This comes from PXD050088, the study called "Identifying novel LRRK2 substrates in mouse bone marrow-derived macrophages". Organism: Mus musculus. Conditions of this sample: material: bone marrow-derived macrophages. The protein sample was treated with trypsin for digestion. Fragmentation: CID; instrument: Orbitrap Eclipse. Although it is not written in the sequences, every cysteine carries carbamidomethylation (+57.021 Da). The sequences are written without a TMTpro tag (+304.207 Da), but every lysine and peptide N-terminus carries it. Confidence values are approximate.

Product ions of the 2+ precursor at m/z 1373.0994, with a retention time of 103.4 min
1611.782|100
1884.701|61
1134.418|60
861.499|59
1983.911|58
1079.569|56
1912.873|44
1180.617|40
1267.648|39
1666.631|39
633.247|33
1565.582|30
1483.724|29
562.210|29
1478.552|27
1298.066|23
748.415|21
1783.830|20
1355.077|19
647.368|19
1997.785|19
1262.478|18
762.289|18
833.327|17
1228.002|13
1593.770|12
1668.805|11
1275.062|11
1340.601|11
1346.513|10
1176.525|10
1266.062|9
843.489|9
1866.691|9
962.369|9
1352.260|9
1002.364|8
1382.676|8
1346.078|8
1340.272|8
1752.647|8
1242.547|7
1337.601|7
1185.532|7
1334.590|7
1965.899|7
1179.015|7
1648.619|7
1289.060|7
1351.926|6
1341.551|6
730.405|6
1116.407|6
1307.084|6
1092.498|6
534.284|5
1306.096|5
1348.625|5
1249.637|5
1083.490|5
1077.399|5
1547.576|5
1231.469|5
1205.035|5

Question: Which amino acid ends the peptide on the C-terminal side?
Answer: It is asparagine (N).

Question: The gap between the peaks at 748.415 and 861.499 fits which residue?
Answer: Gap: 113.084 | Match: leucine or isoleucine (L/I) | Residue mass: 113.084

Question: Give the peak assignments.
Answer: 562.210 y6; 633.247 y7 +A; 762.289 y8 +E; 833.327 y9 +A; 962.369 y10 +E; 1077.399 y11 +D; 1134.418 y12 +G; 1262.478 y13 +Q; 1478.552 y15 +DT; 1565.582 y16 +S; 1666.631 y17 +T; 1884.701 y18 +W[Dioxidation]; 1997.785 y19 +L; 534.284 b2 +DN; 647.368 b3 +L; 748.415 b4 +T; 861.499 b5 +L; 1079.569 b6 +W[Dioxidation]; 1180.617 b7 +T; 1267.648 b8 +S; 1382.676 b9 +D; 1483.724 b10 +T; 1611.782 b11 +Q; 1668.805 b12 +G; 1783.830 b13 +D; 1912.873 b14 +E; 1983.911 b15 +A; 1116.407 y12-H2O; 1547.576 y16-H2O; 1648.619 y17-H2O; 1866.691 y18-H2O; 730.405 b4-H2O; 843.489 b5-H2O; 1249.637 b8-H2O; 1593.770 b11-H2O; 1965.899 b15-H2O

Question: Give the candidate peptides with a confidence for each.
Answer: DNLTLW[Dioxidation]TSDTQGDEAEAGEGGEN 0.90

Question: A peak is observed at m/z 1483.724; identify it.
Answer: mz=1483.724; ion=b10; description=the first 10 residues (DNLTLWTSDT), charge 1+

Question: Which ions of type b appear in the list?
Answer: b2, b3, b4, b5, b6, b7, b8, b9, b10, b11, b12, b13, b14 and b15.

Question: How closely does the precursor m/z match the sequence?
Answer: Theoretical m/z 1373.1002; mass error -0.6 ppm.